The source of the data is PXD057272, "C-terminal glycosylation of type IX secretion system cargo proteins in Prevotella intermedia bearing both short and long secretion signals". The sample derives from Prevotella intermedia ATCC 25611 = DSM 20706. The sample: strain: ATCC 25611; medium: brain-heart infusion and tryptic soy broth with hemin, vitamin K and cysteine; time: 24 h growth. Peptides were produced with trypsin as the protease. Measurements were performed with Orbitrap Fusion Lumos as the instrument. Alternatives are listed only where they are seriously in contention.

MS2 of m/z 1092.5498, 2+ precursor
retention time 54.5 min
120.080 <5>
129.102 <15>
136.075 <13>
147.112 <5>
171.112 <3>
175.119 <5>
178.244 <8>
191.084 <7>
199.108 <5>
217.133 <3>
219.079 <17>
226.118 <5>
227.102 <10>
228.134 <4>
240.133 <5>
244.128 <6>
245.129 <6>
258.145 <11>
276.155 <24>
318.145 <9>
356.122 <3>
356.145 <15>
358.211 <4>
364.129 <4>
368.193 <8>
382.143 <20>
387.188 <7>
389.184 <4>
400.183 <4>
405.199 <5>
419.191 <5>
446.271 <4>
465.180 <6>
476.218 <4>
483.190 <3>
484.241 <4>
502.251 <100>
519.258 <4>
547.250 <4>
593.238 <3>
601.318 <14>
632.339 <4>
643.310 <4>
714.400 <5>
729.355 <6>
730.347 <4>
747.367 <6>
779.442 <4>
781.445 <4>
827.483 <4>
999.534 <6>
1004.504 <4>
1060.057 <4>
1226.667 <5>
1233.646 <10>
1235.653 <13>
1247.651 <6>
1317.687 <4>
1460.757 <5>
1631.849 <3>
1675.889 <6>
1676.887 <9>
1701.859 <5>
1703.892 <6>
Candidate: M[Oxidation]AYTAGLSFNLGDIIVPEEK (confidence 99%)
Modified residues: oxidation on M1 | Molecular formula: C98H154N22O32S | Monoisotopic mass: 2183.0820 Da | Precursor mass error: +1.4 ppm | Bond coverage: 13 of 19 | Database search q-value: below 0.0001 | Source protein: DNA-directed RNA polymerase subunit beta' (rpoC, A0A2G9IHY2) | Residues: 647-666 | Organism: Prevotella intermedia | Observed mass: 2183.085 Da | Order not fixed by the main ion series: M1-A2, A5-L7, S8-F9, N10-L11, G12-D13
Explained peaks: 120.080 immonium F; 129.102 y1-H2O; 136.075 immonium Y; 147.112 y1; 171.112 internal GL; 191.084 a2; 199.108 internal PE-CO; 219.079 b2; 227.102 internal PE; 228.134 internal NL; 258.145 y2-H2O; 276.155 y2; 318.145 b3-CH4SO; 356.145 internal PEE; 364.129 b3-H2O; 382.143 b3; 387.188 y3-H2O; 400.183 internal NLGD; 405.199 y3; 419.191 b4-CH4SO; 465.180 b4-H2O; 483.190 b4; 484.241 y4-H2O; 502.251 y4; 547.250 b6-CH4SO; 593.238 b6-H2O; 601.318 y5; 714.400 y6; 747.367 b8-CH4SO; 827.483 y7; 999.534 y9; 1226.667 y11; 1460.757 y13